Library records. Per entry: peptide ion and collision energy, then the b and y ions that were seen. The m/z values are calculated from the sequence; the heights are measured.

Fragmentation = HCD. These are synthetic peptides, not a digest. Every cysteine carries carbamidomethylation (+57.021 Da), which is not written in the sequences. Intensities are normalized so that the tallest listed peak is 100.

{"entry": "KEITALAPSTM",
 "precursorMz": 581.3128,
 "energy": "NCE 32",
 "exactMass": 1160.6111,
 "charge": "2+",
 "mz_array": [150.058, 251.106, 258.145, 328.703, 338.138, 364.221, 371.229, 435.191, 472.277, 506.228, 543.314, 656.398, 727.435, 824.488, 911.520, 1012.567],
 "intensity_array": [41, 46, 6, 2, 7, 3, 10, 64, 5, 21, 18, 36, 100, 4, 12, 6],
 "label": ["y1", "y2", "b2", "b6²⁺", "y3", "b7²⁺", "b3", "y4", "b4", "y5", "b5", "b6", "b7", "b8", "b9", "b10"]}

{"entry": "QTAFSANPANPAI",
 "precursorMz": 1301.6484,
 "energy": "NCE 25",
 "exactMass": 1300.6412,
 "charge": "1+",
 "mz_array": [230.114, 300.192, 301.151, 414.235, 448.219, 535.251, 582.325, 606.288, 696.367, 720.331, 767.405, 817.384, 854.437, 888.421, 1001.505, 1002.464, 1072.542, 1099.517, 1170.554],
 "intensity_array": [2, 10, 2, 10, 6, 4, 100, 7, 24, 40, 2, 6, 5, 25, 7, 78, 4, 5, 11],
 "label": ["b2", "y3", "b3", "y4", "b4", "b5", "y6", "b6", "y7", "b7", "y8", "b8", "y9", "b9", "y10", "b10", "y11", "b11", "b12"]}

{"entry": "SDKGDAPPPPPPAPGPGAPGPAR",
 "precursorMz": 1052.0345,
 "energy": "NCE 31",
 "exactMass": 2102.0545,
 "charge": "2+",
 "mz_array": [175.119, 497.283, 503.210, 571.309, 574.247, 619.836, 668.362, 671.299, 716.888, 722.394, 765.415, 768.352, 865.405, 876.469, 962.458, 1044.558, 1141.611, 1227.600, 1238.664, 1335.717, 1432.770, 1529.822, 1600.859],
 "intensity_array": [4, 7, 7, 35, 23, 38, 100, 18, 36, 3, 73, 10, 8, 23, 4, 10, 27, 4, 44, 46, 55, 36, 3],
 "label": ["y1", "y5", "b5", "y13²⁺", "b6", "y14²⁺", "y15²⁺", "b7", "y16²⁺", "y8", "y17²⁺", "b8", "b9", "y10", "b10", "y12", "y13", "b13", "y14", "y15", "y16", "y17", "y18"]}

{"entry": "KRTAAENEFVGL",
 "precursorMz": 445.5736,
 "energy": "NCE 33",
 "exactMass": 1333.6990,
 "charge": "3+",
 "mz_array": [132.102, 189.123, 288.192, 329.188, 386.209, 450.730, 524.265, 528.325, 573.799, 657.368, 771.411, 900.453, 1047.522],
 "intensity_array": [100, 77, 3, 2, 14, 47, 27, 4, 4, 10, 6, 23, 11],
 "label": ["y1", "y2", "y3", "b6²⁺", "b7²⁺", "b8²⁺", "b9²⁺", "b5", "b10²⁺", "b6", "b7", "b8", "b9"]}

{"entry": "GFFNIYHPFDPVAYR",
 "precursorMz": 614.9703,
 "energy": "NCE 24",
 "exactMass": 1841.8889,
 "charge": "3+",
 "mz_array": [175.119, 205.097, 303.174, 338.182, 352.166, 360.687, 409.219, 440.211, 466.208, 482.748, 508.288, 551.277, 562.272, 579.293, 605.341, 619.785, 632.809, 668.311, 689.351, 720.367, 742.356, 746.373, 753.364, 819.907, 867.436, 879.415, 964.489, 1101.548, 1123.536, 1238.563, 1264.611, 1377.695],
 "intensity_array": [2, 37, 11, 1, 8, 1, 8, 1, 6, 12, 2, 20, 5, 5, 31, 1, 40, 1, 29, 4, 1, 69, 1, 100, 2, 1, 37, 3, 1, 1, 1, 1],
 "label": ["y1", "b2", "y5²⁺", "y2", "b3", "y6²⁺", "y3", "b7²⁺", "b4", "y8²⁺", "y4", "y9²⁺", "b9²⁺", "b5", "y5", "b10²⁺", "y10²⁺", "b11²⁺", "y11²⁺", "y6", "b6", "y12²⁺", "b13²⁺", "y13²⁺", "y7", "b7", "y8", "y9", "b9", "b10", "y10", "y11"]}

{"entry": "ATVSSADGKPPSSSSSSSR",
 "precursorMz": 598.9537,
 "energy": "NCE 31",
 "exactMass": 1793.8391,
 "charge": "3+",
 "mz_array": [173.092, 272.160, 359.193, 441.202, 489.728, 523.247, 553.775, 582.286, 610.279, 639.800, 675.318, 718.834, 723.839, 762.350, 811.884, 881.396, 978.449],
 "intensity_array": [18, 3, 7, 4, 38, 2, 4, 16, 4, 18, 28, 47, 4, 100, 30, 12, 85],
 "label": ["b2", "b3", "b4", "y9²⁺", "y10²⁺", "y5", "y11²⁺", "y12²⁺", "y6", "y13²⁺", "y14²⁺", "y15²⁺", "b16²⁺", "y16²⁺", "y17²⁺", "y9", "y10"]}

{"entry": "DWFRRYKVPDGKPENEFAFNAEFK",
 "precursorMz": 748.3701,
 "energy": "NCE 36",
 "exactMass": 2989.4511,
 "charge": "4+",
 "mz_array": [147.113, 294.181, 381.196, 423.224, 474.242, 494.261, 526.775, 576.309, 592.306, 608.304, 624.835, 630.320, 673.334, 682.349, 710.860, 721.833, 722.357, 746.036, 755.372, 761.384, 774.907, 795.059, 823.434, 826.409, 833.073, 856.752, 887.955, 973.478, 1009.498, 1102.520],
 "intensity_array": [87, 80, 4, 17, 5, 15, 10, 11, 18, 26, 20, 9, 22, 100, 26, 9, 21, 16, 39, 6, 54, 9, 10, 41, 6, 10, 21, 25, 13, 7],
 "label": ["y1", "y2", "b5²⁺", "y3", "b11³⁺", "y4", "b7²⁺", "b8²⁺", "b14³⁺", "y5", "b9²⁺", "b15³⁺", "b16³⁺", "b10²⁺", "b11²⁺", "y12²⁺", "b17³⁺", "b18³⁺", "y6", "b5", "b12²⁺", "b19³⁺", "b13²⁺", "y7", "b20³⁺", "b21³⁺", "b14²⁺", "y8", "b16²⁺", "y9"]}

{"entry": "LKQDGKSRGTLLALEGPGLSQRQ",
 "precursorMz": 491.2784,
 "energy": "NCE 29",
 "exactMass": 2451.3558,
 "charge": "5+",
 "mz_array": [147.076, 242.186, 259.638, 303.178, 316.180, 370.245, 393.217, 395.563, 421.728, 431.236, 433.258, 456.937, 457.264, 485.272, 494.631, 518.268, 536.299, 537.646, 556.653, 578.309, 589.004, 592.841, 631.352, 649.383, 684.902, 688.374, 741.444, 769.436, 785.426, 805.965, 834.476, 842.448, 911.513],
 "intensity_array": [9, 6, 7, 7, 4, 2, 26, 1, 6, 19, 5, 16, 11, 7, 6, 100, 2, 6, 10, 1, 2, 10, 17, 21, 96, 40, 36, 2, 5, 9, 28, 3, 4],
 "label": ["y1", "b2", "y4²⁺", "y2", "y5²⁺", "b3", "y7²⁺", "b11³⁺", "y8²⁺", "y3", "b12³⁺", "b13³⁺", "b8²⁺", "b4", "b14³⁺", "y4", "b10²⁺", "b15³⁺", "b16³⁺", "y11²⁺", "b17³⁺", "b11²⁺", "y5", "b12²⁺", "b13²⁺", "y6", "b14²⁺", "b22³⁺", "y7", "b15²⁺", "b16²⁺", "y8", "b18²⁺"]}

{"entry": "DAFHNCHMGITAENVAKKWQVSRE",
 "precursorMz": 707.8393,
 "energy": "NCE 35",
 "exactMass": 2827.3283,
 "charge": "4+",
 "mz_array": [148.060, 187.071, 304.162, 391.194, 441.669, 466.751, 471.199, 490.262, 507.189, 530.799, 535.700, 566.317, 585.242, 592.242, 615.851, 618.321, 642.766, 672.873, 678.285, 695.362, 737.394, 742.806, 745.272, 772.913, 799.827, 804.400, 823.436, 832.406, 849.362, 879.979, 882.331, 908.489, 932.495, 974.009, 1060.590, 1070.393, 1131.627],
 "intensity_array": [49, 28, 5, 21, 62, 18, 13, 19, 17, 12, 72, 15, 11, 18, 8, 43, 8, 19, 11, 6, 17, 24, 19, 21, 22, 100, 47, 14, 5, 9, 20, 44, 45, 15, 18, 6, 19],
 "label": ["y1", "b2", "y2", "y3", "b7²⁺", "y7²⁺", "b4", "y4", "b8²⁺", "y8²⁺", "b9²⁺", "y9²⁺", "b5", "b10²⁺", "y10²⁺", "y5", "b11²⁺", "y11²⁺", "b12²⁺", "y18³⁺", "y12²⁺", "b13²⁺", "b6", "y13²⁺", "b14²⁺", "y6", "y14²⁺", "y21³⁺", "b15²⁺", "y15²⁺", "b7", "y16²⁺", "y7", "y17²⁺", "y8", "b9", "y9"]}

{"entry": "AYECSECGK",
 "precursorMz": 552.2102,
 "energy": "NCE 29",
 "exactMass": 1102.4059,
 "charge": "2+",
 "mz_array": [204.134, 235.108, 364.165, 435.160, 493.208, 516.692, 580.240, 740.256, 740.270, 869.313],
 "intensity_array": [6, 57, 21, 5, 8, 6, 37, 67, 67, 100],
 "label": ["y2", "b2", "y3", "y7²⁺", "y4", "y8²⁺", "y5", "b6", "y6", "y7"]}

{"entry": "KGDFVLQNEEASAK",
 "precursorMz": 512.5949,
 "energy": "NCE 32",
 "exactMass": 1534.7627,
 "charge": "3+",
 "mz_array": [147.113, 186.124, 218.150, 274.147, 301.151, 305.182, 317.656, 330.689, 374.677, 376.219, 394.719, 438.707, 448.219, 451.740, 495.249, 505.262, 516.261, 547.287, 616.301, 634.304, 660.372, 748.347, 788.430, 876.406, 902.473, 989.490, 1031.516],
 "intensity_array": [6, 1, 7, 1, 9, 17, 1, 2, 1, 23, 1, 1, 24, 1, 1, 27, 2, 100, 5, 20, 39, 48, 8, 11, 3, 2, 1],
 "label": ["y1", "b2", "y2", "b5²⁺", "b3", "y3", "y6²⁺", "b6²⁺", "y7²⁺", "y4", "b7²⁺", "y8²⁺", "b4", "b8²⁺", "y9²⁺", "y5", "b9²⁺", "b5", "b11²⁺", "y6", "b6", "y7", "b7", "y8", "b8", "y9", "b9"]}

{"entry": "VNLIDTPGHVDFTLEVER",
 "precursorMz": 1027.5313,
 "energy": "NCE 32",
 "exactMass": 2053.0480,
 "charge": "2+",
 "mz_array": [175.119, 214.119, 304.162, 327.203, 403.230, 440.287, 532.273, 555.314, 622.817, 645.357, 651.328, 656.361, 699.854, 705.357, 746.404, 750.378, 807.892, 810.436, 864.434, 893.473, 920.976, 947.495, 977.997, 1008.500, 1046.563, 1107.568, 1161.590, 1244.627, 1301.648, 1398.701, 1499.749, 1522.790, 1614.776, 1651.833, 1727.860],
 "intensity_array": [17, 100, 5, 85, 15, 8, 7, 7, 12, 6, 6, 8, 48, 1, 10, 33, 8, 1, 11, 34, 8, 7, 4, 35, 4, 31, 3, 10, 16, 89, 15, 1, 29, 2, 5],
 "label": ["y1", "b2", "y2", "b3", "y3", "b4", "y4", "b5", "y10²⁺", "y5", "y11²⁺", "b6", "y12²⁺", "b13²⁺", "y6", "y13²⁺", "y14²⁺", "b8", "y15²⁺", "y7", "y16²⁺", "b9", "y17²⁺", "y8", "b10", "y9", "b11", "y10", "y11", "y12", "y13", "b14", "y14", "b15", "y15"]}

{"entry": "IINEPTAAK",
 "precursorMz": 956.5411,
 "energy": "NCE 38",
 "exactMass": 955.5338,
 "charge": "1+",
 "mz_array": [147.113, 218.150, 227.175, 289.187, 341.218, 390.235, 487.287, 730.373],
 "intensity_array": [18, 28, 46, 45, 43, 16, 100, 11],
 "label": ["y1", "y2", "b2", "y3", "b3", "y4", "y5", "y7"]}